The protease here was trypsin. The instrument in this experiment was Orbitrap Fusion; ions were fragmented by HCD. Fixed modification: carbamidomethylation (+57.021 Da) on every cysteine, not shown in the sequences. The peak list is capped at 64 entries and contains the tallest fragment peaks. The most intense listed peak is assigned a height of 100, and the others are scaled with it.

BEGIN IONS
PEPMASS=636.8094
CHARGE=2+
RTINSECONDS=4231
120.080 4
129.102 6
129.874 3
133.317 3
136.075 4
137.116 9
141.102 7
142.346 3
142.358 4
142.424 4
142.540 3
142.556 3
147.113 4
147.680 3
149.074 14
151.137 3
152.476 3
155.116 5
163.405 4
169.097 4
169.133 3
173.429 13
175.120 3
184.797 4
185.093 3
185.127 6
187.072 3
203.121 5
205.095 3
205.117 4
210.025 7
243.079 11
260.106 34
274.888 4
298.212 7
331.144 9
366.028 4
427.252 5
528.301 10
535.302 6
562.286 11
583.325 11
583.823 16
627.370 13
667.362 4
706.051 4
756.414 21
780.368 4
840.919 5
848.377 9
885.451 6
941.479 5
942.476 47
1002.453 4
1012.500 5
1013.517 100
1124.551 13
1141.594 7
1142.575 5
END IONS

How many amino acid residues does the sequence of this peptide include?
11 residues long.

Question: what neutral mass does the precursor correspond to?
Neutral mass = 2 × (m/z − 1.00728) = 1271.604 Da.

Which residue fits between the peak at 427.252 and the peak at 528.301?
Observed difference: 101.049. Matching residue: threonine (T). Residue mass: 101.048.

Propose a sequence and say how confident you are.
- MQAGEEVTELR(+10.01) [0.99]

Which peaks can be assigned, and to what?
y1+ 185.13, int(GE) 187.07, b2-NH3+ 243.08, b2+ 260.11, y2+ 298.21, b3+ 331.14, y3+ 427.25, y4+ 528.30, y10-H2O++ 562.29, y5+ 627.37, y6+ 756.41, y7+ 885.45, y8+ 942.48, y9+ 1013.52, y10-NH3+ 1124.55

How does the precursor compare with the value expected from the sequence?
Taking 636.8100 as the calculated m/z, the error equals -1.0 ppm.

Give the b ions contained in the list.
b2 and b3.

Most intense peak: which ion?
The ion at m/z 1013.517 is y9+, corresponding to the last 9 residues (AGEEVTELR), charge 1+.